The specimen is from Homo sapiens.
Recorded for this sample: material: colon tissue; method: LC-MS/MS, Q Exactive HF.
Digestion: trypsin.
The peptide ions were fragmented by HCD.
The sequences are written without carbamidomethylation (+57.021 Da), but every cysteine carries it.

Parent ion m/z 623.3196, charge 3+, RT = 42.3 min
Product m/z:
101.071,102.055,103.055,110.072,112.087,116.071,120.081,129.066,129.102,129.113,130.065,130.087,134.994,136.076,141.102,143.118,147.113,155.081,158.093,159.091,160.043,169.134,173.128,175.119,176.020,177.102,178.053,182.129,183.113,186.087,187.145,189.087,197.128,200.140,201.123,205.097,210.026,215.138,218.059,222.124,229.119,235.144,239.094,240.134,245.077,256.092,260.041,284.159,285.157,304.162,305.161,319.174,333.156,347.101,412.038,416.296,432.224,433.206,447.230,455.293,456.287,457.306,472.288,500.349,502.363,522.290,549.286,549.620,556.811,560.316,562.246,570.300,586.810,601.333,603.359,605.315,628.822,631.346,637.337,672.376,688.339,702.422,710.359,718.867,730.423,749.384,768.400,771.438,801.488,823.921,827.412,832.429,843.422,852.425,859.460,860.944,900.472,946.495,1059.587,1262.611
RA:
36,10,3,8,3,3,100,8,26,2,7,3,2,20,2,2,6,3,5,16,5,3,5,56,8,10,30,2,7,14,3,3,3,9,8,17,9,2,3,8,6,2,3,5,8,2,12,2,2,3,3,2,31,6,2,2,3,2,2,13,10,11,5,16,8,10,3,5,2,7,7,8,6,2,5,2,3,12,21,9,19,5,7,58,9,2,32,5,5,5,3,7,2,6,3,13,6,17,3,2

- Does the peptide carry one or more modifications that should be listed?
  No reportable modification.

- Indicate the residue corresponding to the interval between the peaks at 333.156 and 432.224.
  Subtraction gives 99.068, which matches the residue mass of valine (V) (99.068).

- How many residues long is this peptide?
  16 residues.

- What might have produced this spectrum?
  {"FGQVYTEAKRPPGFDR": "confident"}

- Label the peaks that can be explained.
  120.081 -> imm. F, 718.867 -> y12^2, 175.119 -> y1, 101.071 -> imm. Q, 768.400 -> y13^2, 333.156 -> b3, 637.337 -> y11^2, 136.076 -> imm. Y, 688.339 -> y6, 205.097 -> b2, 186.087 -> internal GQ, 860.944 -> y15^2, 102.055 -> imm. E, 522.290 -> y9^2, 177.102 -> a2, 200.140 -> internal AK, 832.429 -> y14^2, 710.359 -> y12-NH3^2, 586.810 -> y10^2, 852.425 -> y15-NH3^2, 158.093 -> y1-NH3, 823.921 -> y14-NH3^2, 112.087 -> imm. R-NH3, 628.822 -> y11-NH3^2, 155.081 -> internal PG, 432.224 -> b4, 305.161 -> a3, 827.412 -> y7-NH3, 129.113 -> imm. R, 285.157 -> internal GQV